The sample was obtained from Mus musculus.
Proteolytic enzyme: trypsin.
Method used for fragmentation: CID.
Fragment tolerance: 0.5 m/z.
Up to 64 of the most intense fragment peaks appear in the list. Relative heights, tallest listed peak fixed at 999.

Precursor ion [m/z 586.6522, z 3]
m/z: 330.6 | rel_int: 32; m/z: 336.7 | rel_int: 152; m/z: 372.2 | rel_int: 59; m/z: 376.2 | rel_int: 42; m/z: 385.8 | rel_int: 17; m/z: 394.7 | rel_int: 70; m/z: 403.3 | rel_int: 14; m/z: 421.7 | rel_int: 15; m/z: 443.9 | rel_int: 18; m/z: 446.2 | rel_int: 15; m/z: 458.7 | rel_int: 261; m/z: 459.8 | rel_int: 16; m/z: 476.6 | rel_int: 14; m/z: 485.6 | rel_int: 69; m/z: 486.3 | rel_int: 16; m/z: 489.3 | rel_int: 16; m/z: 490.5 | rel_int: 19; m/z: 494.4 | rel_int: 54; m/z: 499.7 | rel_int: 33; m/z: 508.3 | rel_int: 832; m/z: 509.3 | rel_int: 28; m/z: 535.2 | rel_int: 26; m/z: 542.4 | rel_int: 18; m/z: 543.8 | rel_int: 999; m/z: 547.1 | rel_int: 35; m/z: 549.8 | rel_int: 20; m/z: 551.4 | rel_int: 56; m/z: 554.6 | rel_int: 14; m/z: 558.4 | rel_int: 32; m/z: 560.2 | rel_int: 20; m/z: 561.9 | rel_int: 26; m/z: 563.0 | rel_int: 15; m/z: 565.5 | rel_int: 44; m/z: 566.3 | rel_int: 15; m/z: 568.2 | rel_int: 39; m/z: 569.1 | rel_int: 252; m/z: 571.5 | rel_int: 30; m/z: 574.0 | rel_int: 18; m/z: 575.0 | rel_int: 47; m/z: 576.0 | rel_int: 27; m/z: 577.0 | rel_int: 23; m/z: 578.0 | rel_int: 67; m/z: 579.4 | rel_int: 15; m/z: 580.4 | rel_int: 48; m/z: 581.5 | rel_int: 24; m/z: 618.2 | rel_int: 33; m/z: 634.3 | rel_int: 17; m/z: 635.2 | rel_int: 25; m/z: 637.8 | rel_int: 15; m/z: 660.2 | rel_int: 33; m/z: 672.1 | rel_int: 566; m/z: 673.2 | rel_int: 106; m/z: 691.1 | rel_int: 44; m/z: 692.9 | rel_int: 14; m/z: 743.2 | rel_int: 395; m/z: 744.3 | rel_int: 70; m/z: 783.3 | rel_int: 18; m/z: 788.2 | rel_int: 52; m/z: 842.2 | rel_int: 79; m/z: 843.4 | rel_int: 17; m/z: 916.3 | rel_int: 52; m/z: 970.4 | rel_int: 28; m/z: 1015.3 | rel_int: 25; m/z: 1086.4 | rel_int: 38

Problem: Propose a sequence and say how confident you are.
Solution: (+229.16)-MADLQQVAPEATVR
Est. probability: 0.99

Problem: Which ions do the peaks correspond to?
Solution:
m/z 336.7: y6++
m/z 372.2: y7++
m/z 458.7: b6++
m/z 485.6: y9++
m/z 508.3: b7++
m/z 543.8: b8++
m/z 547.1: b3+
m/z 549.8: y10++
m/z 660.2: b4+
m/z 672.1: y6+
m/z 673.2: y6+ iso1
m/z 743.2: y7+
m/z 744.3: y7+ iso1
m/z 788.2: b5+
m/z 842.2: y8+
m/z 843.4: y8+ iso1
m/z 916.3: b6+
m/z 970.4: y9+
m/z 1015.3: b7+
m/z 1086.4: b8+